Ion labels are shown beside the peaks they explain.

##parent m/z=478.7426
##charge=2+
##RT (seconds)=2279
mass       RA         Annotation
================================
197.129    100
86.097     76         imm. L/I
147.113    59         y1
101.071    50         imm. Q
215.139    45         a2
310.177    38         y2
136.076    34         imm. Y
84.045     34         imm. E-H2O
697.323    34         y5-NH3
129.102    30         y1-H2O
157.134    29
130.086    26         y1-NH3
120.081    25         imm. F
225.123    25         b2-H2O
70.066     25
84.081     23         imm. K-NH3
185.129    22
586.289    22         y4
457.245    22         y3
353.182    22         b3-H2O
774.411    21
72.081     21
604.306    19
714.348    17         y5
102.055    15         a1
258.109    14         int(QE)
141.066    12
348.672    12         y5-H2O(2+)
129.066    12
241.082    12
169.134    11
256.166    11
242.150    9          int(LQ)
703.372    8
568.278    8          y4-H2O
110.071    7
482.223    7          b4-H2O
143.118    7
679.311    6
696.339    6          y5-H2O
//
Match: ELQEFYK, 99%
Molecular formula: C45H65N9O14 | Calculated mass: 955.4651 Da | Matched intensity: 67% | Backbone bonds with an ion: 5 of 6 | Protein match: CD9 antigen (Cd9, P40240) | Precursor neutral mass: 955.471 Da

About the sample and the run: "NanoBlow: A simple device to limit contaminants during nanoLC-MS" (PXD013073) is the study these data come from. Derived from Mus musculus. Sample conditions: material: brain tryptic digest; dose: 100 ng peptide injected. The digesting enzyme was trypsin. Instrument: Q Exactive; fragmentation: HCD.